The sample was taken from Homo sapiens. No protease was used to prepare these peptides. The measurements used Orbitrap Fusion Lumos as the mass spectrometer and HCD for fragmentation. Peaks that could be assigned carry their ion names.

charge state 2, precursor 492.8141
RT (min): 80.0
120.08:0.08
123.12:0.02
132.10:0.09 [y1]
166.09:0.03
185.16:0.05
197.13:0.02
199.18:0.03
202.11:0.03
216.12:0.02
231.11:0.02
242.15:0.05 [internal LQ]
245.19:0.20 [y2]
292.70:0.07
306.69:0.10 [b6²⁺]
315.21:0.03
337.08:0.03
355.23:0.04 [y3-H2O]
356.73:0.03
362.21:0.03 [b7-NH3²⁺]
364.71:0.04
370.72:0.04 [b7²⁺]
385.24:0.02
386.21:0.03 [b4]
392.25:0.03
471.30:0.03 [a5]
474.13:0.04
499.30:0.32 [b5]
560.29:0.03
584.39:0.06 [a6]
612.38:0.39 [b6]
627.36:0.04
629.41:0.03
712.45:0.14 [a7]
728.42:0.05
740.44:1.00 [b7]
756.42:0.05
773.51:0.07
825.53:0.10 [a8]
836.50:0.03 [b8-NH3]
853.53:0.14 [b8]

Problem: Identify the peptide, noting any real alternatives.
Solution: SRAALLQLL
Est. probability: 99%

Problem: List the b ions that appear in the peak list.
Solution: b4, b5, b6, b7 and b8.

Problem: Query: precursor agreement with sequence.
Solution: By calculation the m/z is 492.8137, which means an error of +0.9 ppm.

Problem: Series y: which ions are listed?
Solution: y1 and y2.